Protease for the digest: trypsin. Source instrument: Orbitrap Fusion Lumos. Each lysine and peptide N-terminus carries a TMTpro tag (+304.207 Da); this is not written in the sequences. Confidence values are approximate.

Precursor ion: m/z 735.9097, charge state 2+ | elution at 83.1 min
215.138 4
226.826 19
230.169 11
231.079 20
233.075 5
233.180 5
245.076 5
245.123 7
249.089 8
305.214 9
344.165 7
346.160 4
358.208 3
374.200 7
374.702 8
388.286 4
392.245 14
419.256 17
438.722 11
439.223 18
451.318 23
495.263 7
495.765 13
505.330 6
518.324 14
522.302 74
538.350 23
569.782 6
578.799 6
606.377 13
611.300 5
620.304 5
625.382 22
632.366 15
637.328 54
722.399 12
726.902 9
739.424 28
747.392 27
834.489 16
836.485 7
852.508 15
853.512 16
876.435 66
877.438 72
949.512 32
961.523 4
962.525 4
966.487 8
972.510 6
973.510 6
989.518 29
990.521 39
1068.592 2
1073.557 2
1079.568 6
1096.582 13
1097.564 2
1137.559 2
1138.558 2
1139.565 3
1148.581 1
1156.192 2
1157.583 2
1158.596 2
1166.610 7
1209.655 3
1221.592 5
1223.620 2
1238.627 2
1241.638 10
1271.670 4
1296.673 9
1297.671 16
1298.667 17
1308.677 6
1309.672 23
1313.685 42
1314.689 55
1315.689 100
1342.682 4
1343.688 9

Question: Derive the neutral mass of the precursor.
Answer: Applying (m/z − 1.00728) × 2 yields 1469.805 Da.

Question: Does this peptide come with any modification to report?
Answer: No modifications to list.

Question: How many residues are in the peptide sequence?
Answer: Number of residues: 10.

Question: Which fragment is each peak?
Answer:
* 522.302 = y4
* 637.328 = y5
* 966.487 = y8
* 1079.568 = y9
* 392.245 = b1
* 505.330 = b2
* 606.377 = b3
* 834.489 = b5
* 949.512 = b6
* 1096.582 = b7
* 1209.655 = b8
* 245.123 = y2-NH3
* 358.208 = y3-NH3
* 620.304 = y5-NH3
* 1068.592 = a7
* 726.902 = precursor-H2O 2+
* 305.214 = intact tag

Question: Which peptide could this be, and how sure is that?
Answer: SLTLDDFLSR, probability 0.99
Likely co-fragmented peptide: NVNDELM(+15.99)TLLNSSK/3 at m/z 734.73, with y1 451.318, b2 518.324, y2 538.350, y3 625.382, b3 632.366, y4 739.424, b4 747.392, y5 852.508, b5 876.435, b6 989.518